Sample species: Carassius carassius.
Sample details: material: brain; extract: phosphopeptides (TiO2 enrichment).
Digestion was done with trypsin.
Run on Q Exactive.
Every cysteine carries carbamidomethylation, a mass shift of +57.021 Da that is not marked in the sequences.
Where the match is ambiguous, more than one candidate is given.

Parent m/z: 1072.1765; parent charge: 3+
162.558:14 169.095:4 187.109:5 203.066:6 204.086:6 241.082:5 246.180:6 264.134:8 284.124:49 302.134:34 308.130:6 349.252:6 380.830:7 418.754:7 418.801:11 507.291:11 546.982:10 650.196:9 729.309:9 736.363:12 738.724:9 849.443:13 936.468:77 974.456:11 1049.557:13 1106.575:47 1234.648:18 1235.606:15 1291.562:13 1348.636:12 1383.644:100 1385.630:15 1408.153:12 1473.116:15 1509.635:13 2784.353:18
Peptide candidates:
1. DSVVSSDFIGDTHSSIFDAGAGISLNDNFVK [0.90]
Mods: none
Elemental formula: C140H212N36O51
Monoisotopic mass: 3213.5102 Da
Error: -0.8 ppm
Explained intensity: 47%
Cleavages seen: 10 of 30
Residues whose order the peaks leave open: D1-S2, V4-A19, G20-A21, N26-D27, N28-F29, V30-K31
Labelled peaks: 246.180 -> y(2) | 507.291 -> y(4) | 736.363 -> y(6) | 849.443 -> y(7) | 936.468 -> y(8) | 1049.557 -> y(9) | 1106.575 -> y(10) | 1234.648 -> y(12) | 203.066 -> b(2) | 302.134 -> b(3) | 284.124 -> b(3)-H2O | 169.095 -> SV-H2O internal | 187.109 -> SV internal